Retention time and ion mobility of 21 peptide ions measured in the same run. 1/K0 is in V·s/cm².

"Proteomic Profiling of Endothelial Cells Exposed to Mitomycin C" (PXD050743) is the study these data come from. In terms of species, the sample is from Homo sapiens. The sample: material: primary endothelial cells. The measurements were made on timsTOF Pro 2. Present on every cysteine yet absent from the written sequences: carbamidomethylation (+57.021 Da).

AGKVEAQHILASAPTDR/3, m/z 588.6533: 15.9 min, 1/K0 0.864
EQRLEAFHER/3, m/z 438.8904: 10.3 min, 1/K0 0.771
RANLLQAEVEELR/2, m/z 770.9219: 35.1 min, 1/K0 1.067
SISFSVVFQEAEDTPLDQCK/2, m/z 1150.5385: 57.1 min, 1/K0 1.259
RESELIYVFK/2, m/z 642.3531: 34.2 min, 1/K0 0.952
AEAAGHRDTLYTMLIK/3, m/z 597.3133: 31.7 min, 1/K0 0.848
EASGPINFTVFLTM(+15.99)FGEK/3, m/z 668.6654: 61.9 min, 1/K0 0.922
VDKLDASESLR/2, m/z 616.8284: 13.2 min, 1/K0 0.951
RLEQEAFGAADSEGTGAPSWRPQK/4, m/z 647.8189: 24.4 min, 1/K0 0.893
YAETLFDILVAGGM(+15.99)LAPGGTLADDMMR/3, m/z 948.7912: 63.5 min, 1/K0 1.019
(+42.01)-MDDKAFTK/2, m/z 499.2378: 16.4 min, 1/K0 0.847
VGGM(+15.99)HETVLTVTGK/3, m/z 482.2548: 15.6 min, 1/K0 0.744
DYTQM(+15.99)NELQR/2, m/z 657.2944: 11.4 min, 1/K0 0.951
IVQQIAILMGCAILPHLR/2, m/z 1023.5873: 61.2 min, 1/K0 1.308
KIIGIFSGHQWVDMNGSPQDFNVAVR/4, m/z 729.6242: 50.4 min, 1/K0 1.015
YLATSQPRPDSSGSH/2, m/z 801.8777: 9.2 min, 1/K0 1.038
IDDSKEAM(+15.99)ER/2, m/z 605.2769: 5.8 min, 1/K0 0.949
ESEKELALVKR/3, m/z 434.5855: 12.1 min, 1/K0 0.742
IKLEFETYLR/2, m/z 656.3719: 41.5 min, 1/K0 0.999
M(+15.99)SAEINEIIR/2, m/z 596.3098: 26.2 min, 1/K0 0.898
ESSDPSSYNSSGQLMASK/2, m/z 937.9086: 15.6 min, 1/K0 1.083